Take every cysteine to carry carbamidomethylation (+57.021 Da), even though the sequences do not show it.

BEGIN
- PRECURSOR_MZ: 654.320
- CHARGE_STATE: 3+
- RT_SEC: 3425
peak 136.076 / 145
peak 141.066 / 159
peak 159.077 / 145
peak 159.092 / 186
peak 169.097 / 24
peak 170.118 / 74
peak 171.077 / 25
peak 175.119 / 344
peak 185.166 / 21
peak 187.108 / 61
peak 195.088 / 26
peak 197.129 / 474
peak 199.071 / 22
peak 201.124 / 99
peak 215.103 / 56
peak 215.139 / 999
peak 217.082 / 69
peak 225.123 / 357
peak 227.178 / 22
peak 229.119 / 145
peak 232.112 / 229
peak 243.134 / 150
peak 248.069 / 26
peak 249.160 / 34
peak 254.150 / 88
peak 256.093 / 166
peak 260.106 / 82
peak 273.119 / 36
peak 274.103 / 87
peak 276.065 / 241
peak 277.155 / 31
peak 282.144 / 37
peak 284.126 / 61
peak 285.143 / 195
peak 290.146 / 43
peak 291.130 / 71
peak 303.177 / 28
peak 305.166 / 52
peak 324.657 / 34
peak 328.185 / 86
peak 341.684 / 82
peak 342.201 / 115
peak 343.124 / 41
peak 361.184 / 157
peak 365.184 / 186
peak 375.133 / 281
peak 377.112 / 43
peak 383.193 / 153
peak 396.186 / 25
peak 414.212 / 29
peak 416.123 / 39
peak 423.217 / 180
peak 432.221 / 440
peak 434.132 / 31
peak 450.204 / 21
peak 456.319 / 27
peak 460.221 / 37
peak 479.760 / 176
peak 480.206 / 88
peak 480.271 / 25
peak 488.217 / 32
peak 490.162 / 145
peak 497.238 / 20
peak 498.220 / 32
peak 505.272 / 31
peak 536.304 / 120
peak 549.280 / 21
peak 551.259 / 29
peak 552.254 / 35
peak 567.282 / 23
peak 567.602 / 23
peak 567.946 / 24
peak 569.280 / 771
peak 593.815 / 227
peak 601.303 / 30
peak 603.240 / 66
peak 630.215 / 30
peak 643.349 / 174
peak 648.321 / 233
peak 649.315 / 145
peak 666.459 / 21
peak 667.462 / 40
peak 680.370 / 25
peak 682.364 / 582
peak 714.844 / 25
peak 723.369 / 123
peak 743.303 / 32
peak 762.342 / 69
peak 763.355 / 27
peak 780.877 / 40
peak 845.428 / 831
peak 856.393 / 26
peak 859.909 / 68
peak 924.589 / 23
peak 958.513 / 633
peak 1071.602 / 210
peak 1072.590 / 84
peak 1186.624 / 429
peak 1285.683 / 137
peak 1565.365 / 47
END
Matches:
1. ELGTDCVDILYLHAADR, 99%
Modifications: only the fixed ones | Calculated mass: 1959.9360 Da | Matched intensity: 81% | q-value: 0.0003 | Precursor neutral mass: 1959.938 Da | Order taken from the database: E1-L2, G3-T4
Assignments: {"175.119": "y1", "290.146": "y2", "361.184": "y3", "432.221": "y4", "569.280": "y5", "285.143": "y5++", "682.364": "y6", "341.684": "y6++", "845.428": "y7", "423.217": "y7++", "958.513": "y8", "479.760": "y8++", "1071.602": "y9", "536.304": "y9++", "1186.624": "y10", "593.815": "y10++", "1285.683": "y11", "643.349": "y11++", "723.369": "y12++", "780.877": "y13++", "859.909": "y15++", "243.134": "b2", "273.119": "y2-NH3", "414.212": "y4-H2O", "552.254": "y5-NH3", "225.123": "b2-H2O", "282.144": "b3-H2O", "383.193": "b4-H2O", "498.220": "b5-H2O", "215.139": "a2", "648.321": "prec-H2O+++", "141.066": "internal GT-H2O", "159.077": "internal GT", "187.108": "internal VD-CO", "199.071": "internal TD-H2O", "201.124": "internal DI-CO", "215.103": "internal VD", "217.082": "internal TD", "227.178": "internal IL", "229.119": "internal DI", "232.112": "internal CV-CO", "248.069": "internal DC-CO", "249.160": "internal LY-CO", "256.093": "internal GTD-H2O", "260.106": "internal CV", "274.103": "internal GTD", "276.065": "internal DC", "277.155": "internal LY", "328.185": "internal VDI", "342.201": "internal DIL", "375.133": "internal DCV", "377.112": "internal TDC", "434.132": "internal GTDC", "488.217": "internal CVDI", "490.162": "internal DCVD", "136.076": "imm Y"}

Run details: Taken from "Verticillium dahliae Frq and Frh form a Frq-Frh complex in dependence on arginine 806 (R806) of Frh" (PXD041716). Organism: Verticillium dahliae JR2. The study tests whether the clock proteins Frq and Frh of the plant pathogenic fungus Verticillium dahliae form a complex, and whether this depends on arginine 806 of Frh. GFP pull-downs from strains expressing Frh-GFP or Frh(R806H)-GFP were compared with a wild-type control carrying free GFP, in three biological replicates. Sample conditions: strain: JR2; material: mycelium; medium: simulated xylem medium (liquid); time: 2 days. The peptides result from digestion with trypsin. Setup: Q Exactive HF, HCD.